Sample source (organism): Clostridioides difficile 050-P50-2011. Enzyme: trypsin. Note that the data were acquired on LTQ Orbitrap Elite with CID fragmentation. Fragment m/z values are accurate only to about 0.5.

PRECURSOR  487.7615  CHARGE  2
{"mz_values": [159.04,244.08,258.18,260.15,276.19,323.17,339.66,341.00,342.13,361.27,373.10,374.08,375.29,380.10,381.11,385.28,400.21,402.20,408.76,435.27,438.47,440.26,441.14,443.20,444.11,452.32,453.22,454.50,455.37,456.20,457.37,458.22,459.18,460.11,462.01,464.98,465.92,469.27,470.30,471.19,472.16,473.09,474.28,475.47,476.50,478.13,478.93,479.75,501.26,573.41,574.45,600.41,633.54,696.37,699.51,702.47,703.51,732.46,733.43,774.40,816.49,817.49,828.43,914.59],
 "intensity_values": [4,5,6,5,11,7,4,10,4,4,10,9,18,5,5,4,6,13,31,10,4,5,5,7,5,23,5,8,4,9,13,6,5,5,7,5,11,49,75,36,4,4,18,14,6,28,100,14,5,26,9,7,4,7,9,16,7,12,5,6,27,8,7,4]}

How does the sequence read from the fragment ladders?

The precursor has m/z 487.7615 and charge 2+, which gives a neutral mass of 973.508 Da.

Reading the y ions from the C-terminus, with water plus a proton (19.018) as the start:
y2 276.19: +257.17 = a gap (could be A + W, or E + K/Q, or R + T, in either order)
y3 375.29: +99.10 = V
y4 474.28: +98.99 = V
y5 573.41: +99.13 = V
y6 702.47: +129.06 = E
y7 816.49: +114.02 = N
How far from the last y ion to MH+? 158.03 = a gap (could be A + S, or G + T, in either order)

Reading the b ions from the N-terminus, with a proton (1.007) as the start:
b2 159.04: +158.03 = a gap (could be A + S, or G + T, in either order)
b4 402.20: +243.16 = a gap (could be D + K/Q, or E + N, or G + W, or R + S, in either order)
b5 501.26: +99.06 = V
b6 600.41: +99.15 = V
b7 699.51: +99.10 = V
b8 828.43: +128.92 = E
MH+ - H2O - last b ion: 128.08 = K/Q

Partial sequence: [158.03]NEVVVE(K/Q).

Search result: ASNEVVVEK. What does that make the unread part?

158.03 = AS (calculated 158.069)
Calculated mass 973.508 Da; observed 973.508 Da.

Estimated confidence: firm
Peaks accounted for: 159.04 -> b2; 258.18 -> y2-H2O; 276.19 -> y2; 375.29 -> y3; 385.28 -> b4-NH3; 402.20 -> b4; 408.76 -> y7++; 452.32 -> y8++; 457.37 -> y4-NH3; 474.28 -> y4; 478.93 -> p-H2O++; 501.26 -> b5; 573.41 -> y5; 574.45 -> y5 isotope; 600.41 -> b6; 699.51 -> b7; 702.47 -> y6; 703.51 -> y6 isotope; 816.49 -> y7; 817.49 -> y7 isotope; 828.43 -> b8